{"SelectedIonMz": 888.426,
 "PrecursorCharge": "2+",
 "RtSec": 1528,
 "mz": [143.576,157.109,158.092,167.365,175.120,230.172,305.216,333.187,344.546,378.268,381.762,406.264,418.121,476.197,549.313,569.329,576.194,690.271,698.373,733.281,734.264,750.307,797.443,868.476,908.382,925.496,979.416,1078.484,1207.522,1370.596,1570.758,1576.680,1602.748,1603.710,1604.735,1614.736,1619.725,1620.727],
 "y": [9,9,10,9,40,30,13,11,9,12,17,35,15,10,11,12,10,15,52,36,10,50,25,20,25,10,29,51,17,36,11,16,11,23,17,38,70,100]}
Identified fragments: 175.120 is y1 | 333.187 is y3 | 750.307 is y6 | 908.382 is y8 | 979.416 is y9 | 1078.484 is y10 | 1207.522 is y11 | 1370.596 is y12 | 406.264 is b1 | 569.329 is b2 | 698.373 is b3 | 797.443 is b4 | 868.476 is b5 | 925.496 is b6 | 157.109 is y1-H2O | 158.092 is y1-NH3 | 476.197 is y4-NH3 | 733.281 is y6-NH3 | 378.268 is a1 | 418.121 is int(PC[+57.0215]C[+57.0215]) | 576.194 is int(PC[+57.0215]C[+57.0215]SA) | 305.216 is intact tag
Possible peptides:
  [+304.2071]-TYEVAGTPC[+57.0215]C[+57.0215]SAR [0.99]
Mods: a TMTpro tag on the N-terminus, carbamidomethylation on C9 and carbamidomethylation on C10 | Molecular formula: C67[13C]7H119N19[15N]2O25S2 | Calculated monoisotopic mass: 1774.8303 Da | Intensity explained: 57% | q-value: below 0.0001 | Precursor neutral mass: 1774.837 Da

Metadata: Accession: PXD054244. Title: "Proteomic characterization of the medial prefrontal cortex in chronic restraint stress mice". Material from Mus musculus was analysed. The sample: material: medial prefrontal cortex. Protein cleavage by trypsin. The peptides were measured on Orbitrap Fusion Lumos.